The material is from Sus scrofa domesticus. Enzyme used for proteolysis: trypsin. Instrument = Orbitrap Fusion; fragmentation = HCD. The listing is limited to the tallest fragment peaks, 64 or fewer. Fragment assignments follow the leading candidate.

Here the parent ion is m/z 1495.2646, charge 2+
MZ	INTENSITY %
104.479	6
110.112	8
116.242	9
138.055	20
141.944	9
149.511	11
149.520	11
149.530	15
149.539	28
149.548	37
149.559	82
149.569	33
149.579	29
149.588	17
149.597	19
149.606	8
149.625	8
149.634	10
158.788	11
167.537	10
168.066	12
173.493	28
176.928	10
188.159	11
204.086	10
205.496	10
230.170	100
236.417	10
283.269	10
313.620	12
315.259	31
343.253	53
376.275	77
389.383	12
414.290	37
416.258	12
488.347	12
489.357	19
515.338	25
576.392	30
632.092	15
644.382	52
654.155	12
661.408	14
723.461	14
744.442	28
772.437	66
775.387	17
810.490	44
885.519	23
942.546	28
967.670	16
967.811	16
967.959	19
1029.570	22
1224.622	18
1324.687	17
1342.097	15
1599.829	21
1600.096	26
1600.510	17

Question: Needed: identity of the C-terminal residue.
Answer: Lysine (K)

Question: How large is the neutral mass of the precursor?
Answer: The neutral mass is 2988.515 Da, from (m/z − 1.00728) × 2.

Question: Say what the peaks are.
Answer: 230.17 -> intact tag, 376.28 -> y1, 772.44 -> b5, 343.25 -> b1, 644.38 -> b4, 810.49 -> y5, 414.29 -> b2, 315.26 -> a1, 576.39 -> y3, 942.55 -> b7, 744.44 -> a5, 515.34 -> b3, 885.52 -> b6, 1029.57 -> b8, 489.36 -> y2, 1324.69 -> y11, 723.46 -> y4

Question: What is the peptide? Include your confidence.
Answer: (tmt)-LATEQLGSFC(cam)LSEPSAGSDSFSLK(tmt), 0.99

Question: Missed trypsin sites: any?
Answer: Count: 0.

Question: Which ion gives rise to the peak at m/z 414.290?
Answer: Ion b2 is the peak at m/z 414.290: the first 2 residues (LA), charge 1+.

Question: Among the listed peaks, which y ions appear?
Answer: y1, y2, y3, y4, y5 and y11.

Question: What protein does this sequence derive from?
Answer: Short/branched chain specific acyl-CoA dehydrogenase, mitochondrial (ACADSB, A0A4X1SF08), residues 206 to 229; number of other genes with the same peptide: 7.